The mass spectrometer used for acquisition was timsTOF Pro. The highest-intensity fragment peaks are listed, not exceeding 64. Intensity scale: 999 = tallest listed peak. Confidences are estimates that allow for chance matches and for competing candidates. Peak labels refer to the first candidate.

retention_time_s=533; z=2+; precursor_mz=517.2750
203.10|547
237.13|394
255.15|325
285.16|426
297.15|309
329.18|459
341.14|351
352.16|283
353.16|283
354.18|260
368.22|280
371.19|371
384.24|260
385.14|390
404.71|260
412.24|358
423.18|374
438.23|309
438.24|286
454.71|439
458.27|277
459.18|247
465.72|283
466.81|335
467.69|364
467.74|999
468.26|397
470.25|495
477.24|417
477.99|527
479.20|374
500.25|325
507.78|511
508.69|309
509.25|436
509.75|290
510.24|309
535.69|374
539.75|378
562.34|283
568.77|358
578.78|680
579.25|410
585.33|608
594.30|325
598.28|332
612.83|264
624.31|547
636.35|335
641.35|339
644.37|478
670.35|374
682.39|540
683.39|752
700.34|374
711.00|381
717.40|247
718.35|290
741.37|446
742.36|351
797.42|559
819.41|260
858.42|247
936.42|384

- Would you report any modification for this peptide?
  None to report.

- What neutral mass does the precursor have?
  With 1.00728 as the proton mass, (m/z − 1.00728) × 2 = 1032.535 Da.

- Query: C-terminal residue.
  V (valine).

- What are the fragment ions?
  y4 (329.18), y7 +AGK (585.33), y8 +P (682.39), y9 +D (797.42), y10++ +H (467.74), b2 +VH (237.13), b3 +D (352.16), b9 (819.41)

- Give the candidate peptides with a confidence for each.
  VHDPAGKGGPV
Match confidence: firm
Close rivals: n/a